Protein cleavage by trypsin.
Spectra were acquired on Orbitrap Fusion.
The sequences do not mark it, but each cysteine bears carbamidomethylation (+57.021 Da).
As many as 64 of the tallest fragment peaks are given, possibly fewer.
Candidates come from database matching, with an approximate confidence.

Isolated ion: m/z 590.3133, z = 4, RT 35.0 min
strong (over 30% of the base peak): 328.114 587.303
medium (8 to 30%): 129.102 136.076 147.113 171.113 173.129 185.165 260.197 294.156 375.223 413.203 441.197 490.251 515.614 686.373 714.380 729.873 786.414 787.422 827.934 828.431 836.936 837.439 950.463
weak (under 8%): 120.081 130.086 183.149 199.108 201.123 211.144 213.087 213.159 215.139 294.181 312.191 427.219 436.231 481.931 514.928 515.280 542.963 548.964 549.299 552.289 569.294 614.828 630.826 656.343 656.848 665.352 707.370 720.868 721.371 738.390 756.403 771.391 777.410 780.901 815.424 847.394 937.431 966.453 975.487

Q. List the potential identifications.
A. TPIDKNTFHKFEITVPDDLK 99%

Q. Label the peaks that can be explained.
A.
  147.113 y1
  260.197 y2
  375.223 y3
  490.251 y4
  587.303 y5
  294.156 y5(2+)
  686.373 y6
  787.422 y7
  515.280 y9(2+)
  199.108 b2
  312.191 b3
  427.219 b4
  665.352 b11(2+)
  729.873 b12(2+)
  786.414 b13(2+)
  836.936 b14(2+)
  129.102 y1-H2O
  130.086 y1-NH3
  569.294 y5-H2O
  294.181 b3-H2O
  656.343 b11-H2O(2+)
  720.868 b12-H2O(2+)
  777.410 b13-H2O(2+)
  827.934 b14-H2O(2+)
  828.431 b14-NH3(2+)
  171.113 a2
  173.129 internal TV-CO
  183.149 internal PI-CO
  201.123 internal TV
  211.144 internal PI
  213.087 internal PD
  215.139 internal IT
  328.114 internal PDD
  413.203 internal TVPD
  441.197 internal PDDL
  120.081 imm F
  656.848 b11-H2O(2+) iso1
  721.371 b12-H2O(2+) iso1
  837.439 b14(2+) iso1

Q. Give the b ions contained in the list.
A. b2, b3, b4, b11, b12, b13 and b14.

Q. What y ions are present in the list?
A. y1, y2, y3, y4, y5, y6, y7 and y9.